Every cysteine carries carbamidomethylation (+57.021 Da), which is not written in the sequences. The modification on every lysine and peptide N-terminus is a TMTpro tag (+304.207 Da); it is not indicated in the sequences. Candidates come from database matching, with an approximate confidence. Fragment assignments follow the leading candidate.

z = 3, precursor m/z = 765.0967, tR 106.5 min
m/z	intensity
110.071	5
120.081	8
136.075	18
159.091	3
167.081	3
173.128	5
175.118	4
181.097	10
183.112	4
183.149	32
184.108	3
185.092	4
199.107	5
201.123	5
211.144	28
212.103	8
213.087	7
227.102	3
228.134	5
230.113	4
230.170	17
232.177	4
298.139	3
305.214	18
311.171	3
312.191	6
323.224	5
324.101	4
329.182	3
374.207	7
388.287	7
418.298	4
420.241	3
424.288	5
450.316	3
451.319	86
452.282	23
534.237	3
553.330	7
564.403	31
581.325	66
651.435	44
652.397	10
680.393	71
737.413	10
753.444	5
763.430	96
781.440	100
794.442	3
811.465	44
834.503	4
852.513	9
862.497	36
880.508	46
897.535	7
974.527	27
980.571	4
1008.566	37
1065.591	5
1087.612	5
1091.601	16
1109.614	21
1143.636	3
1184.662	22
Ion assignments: 120.081 [imm. F], 136.075 [imm. Y], 173.128 [int(VT-CO)], 181.097 [int(TP-H2O)], 183.112 [int(VT-H2O)], 183.149 [int(PL-CO)], 199.107 [int(TP)], 201.123 [int(VT)], 211.144 [int(PL)], 212.103 [int(QT-H2O)], 228.134 [int(VQ)], 230.113 [int(QT)], 305.214 [whole tag], 311.171 [int(TVQ-H2O)], 312.191 [int(TPL)], 324.101 [int(YC)], 329.182 [int(TVQ)], 374.207 [int(PLY)], 424.288 [a(1)], 451.319 [y(1)], 452.282 [b(1)], 534.237 [int(PLYC)], 553.330 [a(2)], 564.403 [y(2)], 581.325 [b(2)], 651.435 [y(3)], 652.397 [a(3)], 680.393 [b(3)], 753.444 [a(4)], 763.430 [b(4)-H2O], 781.440 [b(4)], 794.442 [y(4)-NH3], 811.465 [y(4)], 852.513 [a(5)], 862.497 [b(5)-H2O], 880.508 [b(5)], 974.527 [y(5)], 980.571 [a(6)], 1008.566 [b(6)], 1087.612 [y(6)], 1091.601 [b(7)-H2O], 1109.614 [b(7)], 1184.662 [y(7)]
Leading candidate: FEVTVQTPLYCSLK
Certainty: firm, 99%
PTMs: only the fixed ones | Elemental formula: C93[13C]14H171N19[15N]4O29S | Monoisotopic mass: 2292.2685 Da | Cleavages seen: 13 of 13 | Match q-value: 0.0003 | Species: Mus musculus | Residues whose order the peaks leave open: none

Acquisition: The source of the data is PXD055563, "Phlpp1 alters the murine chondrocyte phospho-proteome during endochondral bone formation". Sample species: Mus musculus. Experimental condition: material: chondrocytes; extract: total protein (unenriched); fraction: 03. Digestion protease: trypsin. Mass spectrometer used: Orbitrap Fusion Lumos.